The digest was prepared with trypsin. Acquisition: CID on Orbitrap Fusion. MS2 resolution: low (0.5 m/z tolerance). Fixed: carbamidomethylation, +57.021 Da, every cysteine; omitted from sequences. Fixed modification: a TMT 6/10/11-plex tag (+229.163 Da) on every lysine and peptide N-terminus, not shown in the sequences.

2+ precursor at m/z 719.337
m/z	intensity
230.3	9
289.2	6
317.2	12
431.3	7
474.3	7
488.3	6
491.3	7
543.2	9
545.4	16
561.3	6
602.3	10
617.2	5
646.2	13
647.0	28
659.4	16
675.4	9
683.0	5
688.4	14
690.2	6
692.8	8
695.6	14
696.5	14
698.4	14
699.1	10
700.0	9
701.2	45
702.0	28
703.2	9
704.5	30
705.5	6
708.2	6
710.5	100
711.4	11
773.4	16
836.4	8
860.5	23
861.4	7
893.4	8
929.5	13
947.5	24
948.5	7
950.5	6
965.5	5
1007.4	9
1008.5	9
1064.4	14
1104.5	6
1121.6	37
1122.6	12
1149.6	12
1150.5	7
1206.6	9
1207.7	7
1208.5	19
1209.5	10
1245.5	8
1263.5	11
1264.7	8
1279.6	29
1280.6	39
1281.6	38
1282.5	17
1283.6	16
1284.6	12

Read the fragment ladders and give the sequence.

Charge 2+ and m/z 719.337 put the neutral mass of the precursor at 1436.659 Da.

Take water plus a proton (19.018) as the start and read the y series from the C-terminus:
y 289.2: +270.2 = possibly N + R
y 491.3: +202.1 = possibly A + M, or D + S, or T + T
y 836.4: +345.1 = a gap that this step does not resolve
y 893.4: +57.0 = G
y 950.5: +57.1 = G
y 1007.4: +56.9 = G
y 1064.4: +57.0 = G
y 1121.6: +57.2 = G
From the final y ion to the whole peptide (MH+): 316.1 = S with the terminal +229.16

Reading the b ions from the N-terminus, with a proton (1.007) as the start:
b1 317.2: +316.2 = S with the terminal +229.16
b 431.3: +114.1 = maybe N, or G + G
b 488.3: +57.0 = G
b 545.4: +57.1 = G
b 602.3: +56.9 = G
b 659.4: +57.1 = G
b 773.4: +114.0 = maybe N, or G + G
b 860.5: +87.1 = S
b 947.5: +87.0 = S
b 1149.6: +202.1 = possibly A + M, or D + S, or T + T
b 1206.6: +57.0 = G
b 1263.5: +56.9 = G
The last b ion falls 156.2 short of MH+ minus water, which corresponds to R

Sequence with mass gaps: SGGGGGG[114.0]SS[202.1]GGR.

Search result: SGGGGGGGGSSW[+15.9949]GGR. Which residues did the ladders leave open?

The gap of 114.0 is GG, calculated 114.043.
The gap of 202.1 is W[+15.9949], calculated 202.074.
Calculated mass 1436.660 Da; observed 1436.659 Da.

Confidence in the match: good
Assigned peaks: y3 289.2, b1 317.2, b3 431.3, y4-17 474.3, b4 488.3, y4 491.3, b5 545.4, b6 602.3, b7 659.4, a8 688.4, b8-18 698.4, parent-18^2 710.5, b9 773.4, y9 836.4, b10 860.5, b10 13C 861.4, y10 893.4, b11-18 929.5, b11 947.5, b11 13C 948.5, y11 950.5, y12 1007.4, y13 1064.4, y14-17 1104.5, y14 1121.6, y14 13C 1122.6, b12 1149.6, b12 13C 1150.5, b13 1206.6, b13 13C 1207.7, b14 1263.5, b14 13C 1264.7